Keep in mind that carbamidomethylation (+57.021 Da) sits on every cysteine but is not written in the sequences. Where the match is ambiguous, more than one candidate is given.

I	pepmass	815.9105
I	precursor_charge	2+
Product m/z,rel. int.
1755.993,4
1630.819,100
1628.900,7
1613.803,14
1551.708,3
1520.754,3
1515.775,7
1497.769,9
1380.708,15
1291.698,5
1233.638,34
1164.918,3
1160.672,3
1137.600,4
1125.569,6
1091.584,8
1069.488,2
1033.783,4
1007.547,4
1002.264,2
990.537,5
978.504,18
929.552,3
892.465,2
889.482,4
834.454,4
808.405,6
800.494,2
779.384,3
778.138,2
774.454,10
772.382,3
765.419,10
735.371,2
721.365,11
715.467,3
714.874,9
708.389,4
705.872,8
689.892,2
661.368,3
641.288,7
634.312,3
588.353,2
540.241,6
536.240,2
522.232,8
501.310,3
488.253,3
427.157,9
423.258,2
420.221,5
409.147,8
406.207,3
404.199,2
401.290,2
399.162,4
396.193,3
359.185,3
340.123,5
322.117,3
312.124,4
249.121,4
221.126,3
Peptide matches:
1. TLGSFFGSLPGFSSAR (90%)
Modified residues: none
Molecular formula: C75H111N19O22
Precursor mass error: -5.3 ppm
Share of listed intensity explained: 34%
Bonds covered: 5 of 15
From protein: Perilipin-4 (PLIN4, Q96Q06)
Taxon: Homo sapiens
Measured neutral mass: 1629.806 Da
Order not shown by the fragments: T1-F5, G7-S8, P10-F12, S13-R16
Peak labels:
y4 420.221
y7 721.365
y8 834.454
y10 978.504
y11 1125.569
b5-H2O 488.253
b8-H2O 779.384
b9-H2O 892.465
precursor 1630.819

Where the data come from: The sample was sourced from Homo sapiens. Proteolytic enzyme: trypsin. The data come from timsTOF Pro. Fragments with a clear isotope pattern were recalculated as singly charged ions.